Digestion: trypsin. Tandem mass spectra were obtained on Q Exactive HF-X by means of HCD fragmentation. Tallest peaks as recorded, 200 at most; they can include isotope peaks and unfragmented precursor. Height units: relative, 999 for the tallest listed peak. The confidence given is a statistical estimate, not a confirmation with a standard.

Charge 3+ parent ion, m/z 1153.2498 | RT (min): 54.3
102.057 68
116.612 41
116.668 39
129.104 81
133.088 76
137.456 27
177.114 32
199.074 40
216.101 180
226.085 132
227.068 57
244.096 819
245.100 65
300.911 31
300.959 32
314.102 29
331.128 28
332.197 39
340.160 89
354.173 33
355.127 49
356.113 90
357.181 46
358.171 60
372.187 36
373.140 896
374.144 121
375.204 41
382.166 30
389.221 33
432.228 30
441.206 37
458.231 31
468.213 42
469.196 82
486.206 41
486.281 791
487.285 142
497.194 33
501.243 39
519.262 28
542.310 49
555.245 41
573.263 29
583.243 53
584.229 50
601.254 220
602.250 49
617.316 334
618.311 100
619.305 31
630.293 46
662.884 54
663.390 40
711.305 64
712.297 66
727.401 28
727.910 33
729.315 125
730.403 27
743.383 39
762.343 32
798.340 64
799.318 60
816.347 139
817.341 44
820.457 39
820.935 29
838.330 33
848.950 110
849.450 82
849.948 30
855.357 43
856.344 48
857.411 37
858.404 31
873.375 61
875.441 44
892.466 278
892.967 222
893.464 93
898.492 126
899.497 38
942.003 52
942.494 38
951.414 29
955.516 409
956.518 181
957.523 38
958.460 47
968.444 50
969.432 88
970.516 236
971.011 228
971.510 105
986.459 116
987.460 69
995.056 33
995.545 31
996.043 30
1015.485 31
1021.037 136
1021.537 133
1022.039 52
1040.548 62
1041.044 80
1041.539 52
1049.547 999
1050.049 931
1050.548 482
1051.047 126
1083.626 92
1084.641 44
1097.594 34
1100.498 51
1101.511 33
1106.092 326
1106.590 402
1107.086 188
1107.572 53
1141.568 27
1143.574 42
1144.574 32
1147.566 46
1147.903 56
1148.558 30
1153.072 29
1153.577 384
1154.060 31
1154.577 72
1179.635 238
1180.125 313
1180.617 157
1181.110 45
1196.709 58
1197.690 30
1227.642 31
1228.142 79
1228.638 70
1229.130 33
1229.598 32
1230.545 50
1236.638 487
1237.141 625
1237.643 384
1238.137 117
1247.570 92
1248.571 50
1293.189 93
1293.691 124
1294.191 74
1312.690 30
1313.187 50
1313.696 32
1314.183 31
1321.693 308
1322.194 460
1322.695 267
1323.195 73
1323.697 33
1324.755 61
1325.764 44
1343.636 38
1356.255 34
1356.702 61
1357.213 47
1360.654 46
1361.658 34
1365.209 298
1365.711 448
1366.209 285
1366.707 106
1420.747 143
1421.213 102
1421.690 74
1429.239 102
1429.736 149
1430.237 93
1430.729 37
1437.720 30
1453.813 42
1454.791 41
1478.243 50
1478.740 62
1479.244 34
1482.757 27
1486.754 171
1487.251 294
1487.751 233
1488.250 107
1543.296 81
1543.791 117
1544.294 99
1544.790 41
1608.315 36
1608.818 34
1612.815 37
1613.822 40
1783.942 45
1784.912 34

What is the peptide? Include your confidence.
1) NEELDQSGINFIGTGVSGGEEGALKGPAIMPGGQK, high

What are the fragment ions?
* 102.06 = Imm-E
* 129.10 = y1-18
* 216.10 = a2
* 226.09 = b2-18
* 227.07 = b2-17
* 244.10 = b2
* 245.10 = b2 iso1
* 331.13 = int DQS
* 332.20 = y3
* 355.13 = b3-18
* 356.11 = b3-17
* 357.18 = int LDQ
* 373.14 = b3
* 374.14 = b3 iso1
* 389.22 = y4
* 432.23 = int GINF
* 468.21 = b4-18
* 469.20 = b4-17
* 542.31 = y11^2
* 573.26 = a5
* 583.24 = b5-18
* 584.23 = b5-17
* 601.25 = b5
* 617.32 = y6
* 662.88 = y14^2
* 663.39 = y14^2 iso1
* 711.31 = b6-18
* 727.40 = y15^2
* 729.32 = b6
* 730.40 = y7
* 798.34 = b7-18
* 799.32 = b7-17
* 816.35 = b7
* 848.95 = y18^2
* 849.45 = y18^2 iso1
* 849.95 = y18^2 iso2
* 855.36 = b8-18
* 856.34 = b8-17
* 873.38 = b8
* 892.47 = y19^2
* 892.97 = y19^2 iso1
* 893.46 = y19^2 iso2
* 898.49 = y9
* 899.50 = y9 iso1
* 942.00 = y20^2
* 955.52 = y10
* 956.52 = y10 iso1
* 957.52 = y10 iso2
* 958.46 = a9
* 968.44 = b9-18
* 969.43 = b9-17
* 970.52 = y21^2
* 971.01 = y21^2 iso1
* 971.51 = y21^2 iso2
* 986.46 = b9
* 987.46 = b9 iso1
* 1021.04 = y22^2
* 1021.54 = y22^2 iso1
* 1022.04 = y22^2 iso2
* 1040.55 = y23-18^2
* 1041.04 = y23-18^2 iso1
* 1041.54 = y23-18^2 iso2
* 1049.55 = y23^2
* 1050.05 = y23^2 iso1
* 1050.55 = y23^2 iso2
* 1051.05 = y23^2 iso3
* 1100.50 = b10
* 1106.09 = y24^2
* 1106.59 = y24^2 iso1
* 1107.09 = y24^2 iso2
* 1147.57 = precursor-17^3
* 1147.90 = precursor-17^3 iso1
* 1179.64 = y25^2
* 1196.71 = y12
* 1227.64 = y26-18^2
* 1228.14 = y26-17^2
* 1228.64 = y26-17^2 iso1
* 1229.13 = y26-17^2 iso2
* 1230.55 = b11-17
* 1236.64 = y26^2
* 1237.14 = y26^2 iso1
* 1237.64 = y26^2 iso2
* 1238.14 = y26^2 iso3
* 1247.57 = b11
* 1248.57 = b11 iso1
* 1293.19 = y27^2
* 1293.69 = y27^2 iso1
* 1294.19 = y27^2 iso2
* 1312.69 = y28-18^2
* 1313.19 = y28-18^2 iso1
* 1313.70 = y28-18^2 iso2
* 1321.69 = y28^2
* 1322.19 = y28^2 iso1
* 1322.70 = y28^2 iso2
* 1323.20 = y28^2 iso3
* 1324.76 = y14
* 1325.76 = y14 iso1
* 1343.64 = b12-17
* 1356.70 = y29-17^2
* 1357.21 = y29-17^2 iso1
* 1360.65 = b12
* 1361.66 = b12 iso1
* 1365.21 = y29^2
* 1365.71 = y29^2 iso1
* 1366.21 = y29^2 iso2
* 1366.71 = y29^2 iso3
* 1420.75 = y30-17^2
* 1421.21 = b29^2
* 1429.24 = y30^2
* 1429.74 = y30^2 iso1
* 1430.24 = y30^2 iso2
* 1430.73 = y30^2 iso3
* 1453.81 = y15
* 1478.24 = y31-17^2
* 1478.74 = y31-17^2 iso1
* 1479.24 = y31-17^2 iso2
* 1486.75 = y31^2
* 1487.25 = y31^2 iso1
* 1487.75 = y31^2 iso2
* 1488.25 = y31^2 iso3
* 1543.30 = y32^2
* 1543.79 = y32^2 iso1
* 1544.29 = y32^2 iso2
* 1544.79 = y32^2 iso3

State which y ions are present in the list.
y3, y4, y6, y7, y9, y10, y11, y12, y14, y15, y18, y19, y20, y21, y22, y23, y24, y25, y26, y27, y28, y29, y30, y31 and y32.